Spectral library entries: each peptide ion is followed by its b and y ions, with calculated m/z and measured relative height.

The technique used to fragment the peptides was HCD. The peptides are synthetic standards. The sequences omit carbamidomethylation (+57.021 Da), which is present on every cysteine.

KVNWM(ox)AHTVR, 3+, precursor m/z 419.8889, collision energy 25
(175.119, 16.1) y1
(228.171, 6.5) b2
(256.651, 12.9) y4^2
(274.187, 6.5) y2
(292.169, 6.5) y5^2
(365.687, 3.2) y6^2
(375.235, 29.0) y3
(442.216, 6.5) b7^2
(458.727, 19.4) y7^2
(512.294, 16.1) y4
(515.748, 100.0) y8^2
(565.282, 80.7) y9^2
(583.331, 19.4) y5
(730.366, 6.5) y6

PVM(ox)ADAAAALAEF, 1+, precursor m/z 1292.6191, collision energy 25
(197.128, 1.0) b2
(344.164, 24.0) b3
(415.201, 22.0) b4
(530.228, 38.0) b5
(601.265, 33.0) b6
(672.302, 55.0) b7
(692.361, 1.0) y7
(743.339, 71.0) b8
(763.398, 2.0) y8
(814.376, 100.0) b9
(927.460, 65.0) b10
(998.498, 45.0) b11
(1127.540, 27.0) b12

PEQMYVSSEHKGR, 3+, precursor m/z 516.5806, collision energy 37
(175.119, 14.0) y1
(227.103, 31.0) b2
(232.140, 19.0) y2
(249.151, 17.0) y4^2
(355.161, 31.0) b3
(357.188, 7.0) y6^2
(360.235, 26.0) y3
(400.704, 24.0) y7^2
(450.238, 14.0) y8^2
(486.202, 13.0) b4
(497.294, 36.0) y4
(531.770, 13.0) y9^2
(597.290, 9.0) y10^2
(626.337, 13.0) y5
(649.265, 8.0) b5
(713.369, 29.0) y6
(725.841, 3.0) y12^2
(748.333, 1.0) b6
(800.401, 100.0) y7
(899.469, 46.0) y8
(1062.533, 36.0) y9
(1193.573, 10.0) y10

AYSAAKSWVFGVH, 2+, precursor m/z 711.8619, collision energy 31
(156.077, 100.0) y1
(235.108, 7.0) b2
(255.145, 5.0) y2
(312.167, 8.0) y3
(322.140, 4.0) b3
(459.235, 8.0) y4
(464.214, 3.0) b5
(480.259, 3.0) y8^2
(558.303, 4.0) y5
(594.812, 6.0) y11^2
(676.343, 4.0) y12^2
(679.341, 3.0) b7
(831.415, 12.0) y7
(959.510, 6.0) y8
(1030.547, 5.0) y9
(1188.616, 3.0) y11
(1267.647, 3.0) b12

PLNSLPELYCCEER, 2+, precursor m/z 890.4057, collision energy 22
(211.144, 4.0) b2
(325.187, 11.0) b3
(412.219, 9.0) b4
(525.303, 29.0) b5
(593.235, 2.0) y4
(628.258, 3.0) y9^2
(751.398, 1.0) b7
(753.265, 4.0) y5
(785.337, 3.0) y12^2
(864.483, 3.0) b8
(916.329, 6.0) y6
(1029.413, 3.0) y7
(1158.455, 2.0) y8
(1255.508, 100.0) y9
(1368.592, 5.0) y10
(1455.624, 4.0) y11
(1569.667, 5.0) y12

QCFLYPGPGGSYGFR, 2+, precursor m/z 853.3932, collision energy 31
(175.119, 2.0) y1
(289.096, 9.0) b2
(379.209, 1.0) y3
(420.704, 2.0) y8^2
(436.165, 12.0) b3
(497.741, 5.0) y10^2
(549.249, 7.0) b4
(579.272, 2.0) y11^2
(686.326, 1.0) y6
(712.312, 2.0) b5
(743.347, 1.0) y7
(840.400, 5.0) y8
(897.421, 7.0) y9
(994.474, 100.0) y10
(1157.537, 19.0) y11
(1270.621, 6.0) y12
(1417.690, 7.0) y13

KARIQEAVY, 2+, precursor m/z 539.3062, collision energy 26
(182.081, 14.0) y1
(281.150, 8.0) y2
(363.716, 2.0) b6^2
(399.235, 32.0) b7^2
(448.769, 100.0) b8^2
(597.383, 2.0) b5
(726.426, 4.0) b6
(797.463, 16.0) b7
(896.531, 14.0) b8
(949.510, 2.0) y8

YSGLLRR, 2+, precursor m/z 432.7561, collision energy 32
(175.119, 100.0) y1
(251.103, 18.0) b2
(307.708, 13.0) y5^2
(308.124, 9.0) b3
(331.220, 3.0) y2
(351.224, 41.0) y6^2
(444.304, 9.0) y3
(614.410, 24.0) y5
(690.393, 19.0) b6
(701.442, 29.0) y6

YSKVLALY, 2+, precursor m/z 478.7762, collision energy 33
(182.081, 100.0) y1
(251.103, 5.0) b2
(295.165, 17.0) y2
(379.198, 5.0) b3
(591.350, 8.0) b5
(662.387, 43.0) b6
(706.450, 5.0) y6
(775.471, 11.0) b7
(793.482, 6.0) y7

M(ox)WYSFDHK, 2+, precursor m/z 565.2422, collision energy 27
(147.113, 10.0) y1
(284.172, 48.0) y2
(334.122, 39.0) b2
(398.685, 2.0) y6^2
(399.199, 7.0) y3
(491.725, 3.0) y7^2
(497.185, 31.0) b3
(546.267, 12.0) y4
(584.217, 3.0) b4
(633.299, 58.0) y5
(796.362, 100.0) y6
(846.313, 6.0) b6
(982.442, 17.0) y7

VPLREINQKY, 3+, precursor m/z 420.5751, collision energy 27
(182.081, 8.0) y1
(197.128, 2.0) b2
(310.176, 7.0) y2
(438.235, 1.0) y3
(475.756, 3.0) y7^2
(532.298, 24.0) y8^2
(552.278, 3.0) y4
(580.825, 100.0) y9^2
(950.505, 1.0) y7

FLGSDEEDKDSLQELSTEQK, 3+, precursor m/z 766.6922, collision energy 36
(147.113, 48.0) y1
(261.160, 81.0) b2
(275.171, 58.0) y2
(318.181, 15.0) b3
(404.214, 26.0) y3
(505.262, 55.0) y4
(592.294, 100.0) y5
(703.362, 10.0) y12^2
(705.378, 76.0) y6
(760.876, 10.0) y13^2
(825.397, 9.0) y14^2
(834.420, 47.0) y7
(947.432, 8.0) y16^2
(962.479, 30.0) y8
(1019.458, 28.0) y18^2
(1075.563, 14.0) y9
(1076.482, 19.0) b19^2
(1162.595, 25.0) y10
(1223.506, 7.0) b11
(1277.622, 23.0) y11

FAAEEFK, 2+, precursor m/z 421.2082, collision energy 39
(147.113, 61.0) y1
(219.113, 30.0) b2
(294.181, 100.0) y2
(423.224, 13.0) y3
(552.266, 9.0) y4
(623.304, 25.0) y5
(694.341, 21.0) y6

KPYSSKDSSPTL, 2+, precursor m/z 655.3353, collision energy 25
(330.202, 66.7) y3
(589.788, 100.0) b11^2
(591.288, 66.7) y11^2
(980.468, 66.7) b9
(1181.568, 66.7) y11